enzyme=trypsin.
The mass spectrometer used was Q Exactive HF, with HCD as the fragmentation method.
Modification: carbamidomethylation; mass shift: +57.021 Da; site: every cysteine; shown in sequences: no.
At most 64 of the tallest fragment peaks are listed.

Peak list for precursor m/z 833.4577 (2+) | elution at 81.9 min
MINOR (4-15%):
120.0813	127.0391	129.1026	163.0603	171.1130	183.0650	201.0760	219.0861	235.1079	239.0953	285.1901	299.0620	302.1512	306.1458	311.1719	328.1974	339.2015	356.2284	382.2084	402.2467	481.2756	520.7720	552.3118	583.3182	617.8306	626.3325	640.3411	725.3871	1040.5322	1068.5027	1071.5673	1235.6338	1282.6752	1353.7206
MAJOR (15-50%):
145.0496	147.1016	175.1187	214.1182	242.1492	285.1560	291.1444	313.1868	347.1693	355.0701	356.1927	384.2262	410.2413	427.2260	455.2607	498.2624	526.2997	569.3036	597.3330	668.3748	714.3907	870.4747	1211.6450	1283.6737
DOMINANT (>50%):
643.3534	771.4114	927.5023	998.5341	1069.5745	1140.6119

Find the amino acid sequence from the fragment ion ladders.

Given a precursor m/z of 833.4577 and a charge of 2+, the neutral mass equals 1664.901 Da.

Beginning at water plus a proton (19.018), read the y ions from the C-terminus:
y1 175.1187: +156.1009 = R
y 402.2467: +227.1280 = a gap that fits A + R, or L/I + N, or Q + V (order open)
y 643.3534: +241.1067 = unidentified residues
y 714.3907: +71.0373 = A
y 771.4114: +57.0207 = G
y 870.4747: +99.0633 = V
y 927.5023: +57.0276 = G
y 998.5341: +71.0318 = A
y 1069.5745: +71.0404 = A
y 1140.6119: +71.0374 = A
y 1211.6450: +71.0331 = A
y 1282.6752: +71.0302 = A
y 1353.7206: +71.0454 = A
Delta (MH+ - last y): 312.19 = perhaps R + R

Start at 1.007 (a proton) and follow the b series from the N-terminus:
b2 171.1130: +170.1057 = a gap that fits A + V, or G + L/I (order open)
b3 242.1492: +71.0362 = A
b4 313.1868: +71.0376 = A
b5 384.2262: +71.0394 = A
b6 455.2607: +71.0345 = A
b7 526.2997: +71.0390 = A
b8 597.3330: +71.0333 = A
b9 668.3748: +71.0418 = A

What the steps support is [170.1057 Da]AAAAAAAAGVGA[241.1067 Da][227.1280 Da]R; they leave the rest open.

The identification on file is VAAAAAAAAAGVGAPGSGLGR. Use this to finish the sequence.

170.1057 Da is VA, whose residues add up to 170.106.
241.1067 Da is PGS, whose residues add up to 241.106.
227.1280 Da is GLG, whose residues add up to 227.127.
The whole peptide comes to 1664.896 Da, against 1664.901 measured.

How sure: firm, 99%
Fragment matches:
ion	m/z
b2	171.1130
y1	175.1187
int AAA	214.1182
b3	242.1492
int AAAA	285.1560
a4	285.1901
b4	313.1868
y3-NH3	328.1974
a5	356.2284
b5	384.2262
y4	402.2467
y10-NH3(2+)	427.2260
b6	455.2607
b7	526.2997
b8	597.3330
y7-NH3	626.3325
y7	643.3534
b9	668.3748
y8	714.3907
y9	771.4114
y10	870.4747
y11	927.5023
y12	998.5341
y13	1069.5745
y14	1140.6119
y15	1211.6450
y16	1282.6752
y16 iso1	1283.6737
y17	1353.7206